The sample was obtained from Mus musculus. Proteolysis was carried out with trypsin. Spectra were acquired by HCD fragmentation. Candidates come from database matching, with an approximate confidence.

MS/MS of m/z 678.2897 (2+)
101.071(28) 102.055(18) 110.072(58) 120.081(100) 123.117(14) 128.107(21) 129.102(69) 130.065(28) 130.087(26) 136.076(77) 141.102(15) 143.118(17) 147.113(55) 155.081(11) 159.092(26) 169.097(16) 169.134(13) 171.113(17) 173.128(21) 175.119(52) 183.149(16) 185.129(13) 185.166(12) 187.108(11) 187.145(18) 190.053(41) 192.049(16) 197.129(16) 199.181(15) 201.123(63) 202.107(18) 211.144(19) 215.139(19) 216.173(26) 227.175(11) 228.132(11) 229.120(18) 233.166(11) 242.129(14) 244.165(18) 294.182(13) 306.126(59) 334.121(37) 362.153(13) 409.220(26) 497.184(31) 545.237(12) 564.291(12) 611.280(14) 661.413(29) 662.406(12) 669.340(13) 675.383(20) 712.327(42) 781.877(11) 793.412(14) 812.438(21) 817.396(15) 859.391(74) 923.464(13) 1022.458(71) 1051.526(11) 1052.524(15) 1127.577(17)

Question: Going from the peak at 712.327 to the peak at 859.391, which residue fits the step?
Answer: Subtraction gives 147.064, which matches the residue mass of phenylalanine (F) (147.068).

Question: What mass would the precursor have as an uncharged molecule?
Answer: 1354.565 Da = 2 × (m/z − 1.00728).

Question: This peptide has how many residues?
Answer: 10 residues long.

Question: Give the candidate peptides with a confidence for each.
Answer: M[+15.9949]WYFTSDFSR, probability 99%

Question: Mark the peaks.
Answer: {"y1": 175.119, "y3": 409.220, "y5": 611.280, "y6": 712.327, "y7": 859.391, "y8": 1022.458, "b2": 334.121, "b3": 497.184, "a2": 306.126, "Imm-F": 120.081, "Imm-Y": 136.076, "Imm-W": 159.092}

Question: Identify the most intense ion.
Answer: Ion: Imm-F. m/z: 120.081. Corresponds to the immonium ion of phenylalanine.

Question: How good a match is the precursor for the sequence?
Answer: The theoretical m/z is 678.2899, which gives an error of -0.3 ppm.